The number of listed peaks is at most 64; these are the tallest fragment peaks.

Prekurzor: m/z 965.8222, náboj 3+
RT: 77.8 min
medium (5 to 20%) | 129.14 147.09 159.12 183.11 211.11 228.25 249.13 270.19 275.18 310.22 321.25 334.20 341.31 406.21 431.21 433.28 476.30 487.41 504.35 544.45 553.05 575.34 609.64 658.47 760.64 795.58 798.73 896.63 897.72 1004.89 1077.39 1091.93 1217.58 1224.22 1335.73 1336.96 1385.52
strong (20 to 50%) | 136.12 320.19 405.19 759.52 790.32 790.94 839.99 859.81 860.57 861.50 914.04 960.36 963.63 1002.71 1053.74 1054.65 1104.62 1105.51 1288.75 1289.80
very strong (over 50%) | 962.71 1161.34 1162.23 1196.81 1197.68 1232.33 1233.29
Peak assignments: {"y1": 147.09, "y4": 544.45, "y5": 658.47, "y6": 759.52, "y7": 860.57, "y8++": 487.41, "y9": 1104.62, "y9++": 553.05, "y10": 1217.58, "y10++": 609.64, "y14++": 795.58, "y18++": 1053.74, "y20++": 1161.34, "y21++": 1196.81, "y22++": 1232.33, "y24+++": 914.04, "b3": 320.19, "b4": 433.28, "b5": 504.35, "b6": 575.34, "b16++": 839.99, "b17++": 896.63, "a5": 476.30, "a2 or y1-H2O": 129.14, "b8 or b15++": 790.32, "y15++ or y23+++": 859.81, "imm Y": 136.12, "y6 isotope": 760.64, "y7 isotope": 861.50, "y9 isotope": 1105.51}
Possible identities:
- VGYLAASQCFHEGTDVIMLTTNQIRK: 99%
PTMs: none
Elemental formula: C126H203N35O39S2
Monoisotopic mass: 2894.4419 Da
Matched intensity: 55%
Taxon: Mus musculus
Precursor neutral mass: 2894.445 Da
Order taken from the database: V1-G2, S7-Q8, C9-E12, G13-V16, Q23-R25

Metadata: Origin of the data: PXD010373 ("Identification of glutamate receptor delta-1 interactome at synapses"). Organism: Mus musculus. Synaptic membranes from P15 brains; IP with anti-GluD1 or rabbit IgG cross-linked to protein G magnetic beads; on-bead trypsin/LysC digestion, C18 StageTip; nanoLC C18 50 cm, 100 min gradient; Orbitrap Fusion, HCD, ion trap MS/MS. Recorded for this sample: strain: Swiss; material: brain synaptic membrane fraction; time: postnatal day 15; extract: immunoprecipitation, on-bead tryptic digest. Cleaved with trypsin. Acquisition: HCD on Orbitrap Fusion Lumos. MS2 resolution: low (0.5 m/z tolerance).